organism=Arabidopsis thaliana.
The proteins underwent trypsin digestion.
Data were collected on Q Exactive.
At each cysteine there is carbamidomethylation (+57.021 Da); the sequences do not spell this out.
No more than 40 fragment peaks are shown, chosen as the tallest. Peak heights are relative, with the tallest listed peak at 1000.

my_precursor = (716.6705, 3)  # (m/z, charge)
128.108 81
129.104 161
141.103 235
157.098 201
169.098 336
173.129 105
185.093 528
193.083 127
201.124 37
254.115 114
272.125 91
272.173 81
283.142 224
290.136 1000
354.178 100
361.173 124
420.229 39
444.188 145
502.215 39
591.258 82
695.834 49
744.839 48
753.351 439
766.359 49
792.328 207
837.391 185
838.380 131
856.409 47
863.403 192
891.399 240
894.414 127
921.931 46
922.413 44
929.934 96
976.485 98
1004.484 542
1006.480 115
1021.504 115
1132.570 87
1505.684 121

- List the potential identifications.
  GRDDFSNVLKEEDPANAPSS
Match probability: 99%
Other possibilities: none close

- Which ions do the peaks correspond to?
  y(2) at 193.083; y(3) at 290.136; y(4) at 361.173; b(4) at 444.188; b(5) at 591.258; b(7) at 792.328; b(8) at 891.399; b(9) at 1004.484; b(10) at 1132.570; b(12)++ at 695.834; b(13) at 1505.684; b(13)++ at 753.351; b(15)++ at 837.391; b(16)++ at 894.414; b(17)++ at 929.934; y(3)-H2O at 272.125; b(13)-NH3++ at 744.839; a(8) at 863.403; a(9) at 976.485; internal PA-CO at 141.103; internal PS-CO at 157.098; internal PA at 169.098; internal PS at 185.093; internal PAN at 283.142; internal PANA at 354.178; internal KEED at 502.215

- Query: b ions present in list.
  b4, b5, b7, b8, b9, b10, b12, b13, b15, b16 and b17.

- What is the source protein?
  AIG2-like protein B (AIG2LB, Q9FIX1), residues 153 to 172 (other genes whose proteins hold it: 3).

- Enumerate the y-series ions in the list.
  y2, y3 and y4.